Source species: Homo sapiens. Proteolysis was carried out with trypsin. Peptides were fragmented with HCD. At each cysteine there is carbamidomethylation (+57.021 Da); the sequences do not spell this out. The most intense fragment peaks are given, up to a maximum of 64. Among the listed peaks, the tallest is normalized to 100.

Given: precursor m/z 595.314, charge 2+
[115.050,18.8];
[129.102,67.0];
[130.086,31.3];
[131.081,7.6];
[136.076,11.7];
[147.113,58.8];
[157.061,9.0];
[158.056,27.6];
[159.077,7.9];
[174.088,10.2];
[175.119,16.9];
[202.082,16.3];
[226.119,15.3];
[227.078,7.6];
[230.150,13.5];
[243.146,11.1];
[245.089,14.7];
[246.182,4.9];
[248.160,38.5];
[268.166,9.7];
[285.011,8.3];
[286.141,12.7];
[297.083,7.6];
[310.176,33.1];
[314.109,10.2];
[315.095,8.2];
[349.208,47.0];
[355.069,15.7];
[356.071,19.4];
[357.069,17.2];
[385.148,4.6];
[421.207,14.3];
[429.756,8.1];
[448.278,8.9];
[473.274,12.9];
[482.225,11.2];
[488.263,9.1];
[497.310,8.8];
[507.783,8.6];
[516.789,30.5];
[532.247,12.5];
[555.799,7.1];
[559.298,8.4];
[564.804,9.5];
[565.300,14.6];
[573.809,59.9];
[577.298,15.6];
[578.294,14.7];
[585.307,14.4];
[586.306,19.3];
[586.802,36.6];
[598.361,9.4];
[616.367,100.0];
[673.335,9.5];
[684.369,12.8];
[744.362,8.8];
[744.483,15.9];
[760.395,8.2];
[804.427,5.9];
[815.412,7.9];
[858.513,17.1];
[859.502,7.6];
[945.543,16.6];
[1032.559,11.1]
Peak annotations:
y1-H2O: 129.102
y1-NH3: 130.086
y1: 147.113
b1: 158.056
internal-SN-CO: 174.088
internal-SN: 202.082
b2-H2O: 227.078
y2-H2O: 230.150
internal-NK: 243.146
b2: 245.089
y2: 248.160
internal-PAV: 268.166
b3-H2O: 314.109
b3-NH3: 315.095
y3: 349.208
b8++: 421.207
y8++: 429.756
y4: 448.278
y9++: 473.274
y10-H2O++: 507.783
y10++: 516.789
precursor-H2O++: 586.306
precursor-NH3++: 586.802
y6-H2O: 598.361
y6: 616.367
y8: 858.513
y9: 945.543
y10: 1032.559
Top hit: (carb)-NSSNKPAVTTK, 0.99
Modified residues: carbamylation on the N-terminus; Intensity explained: 58%; Organism: Homo sapiens; Precursor neutral mass: 1188.613 Da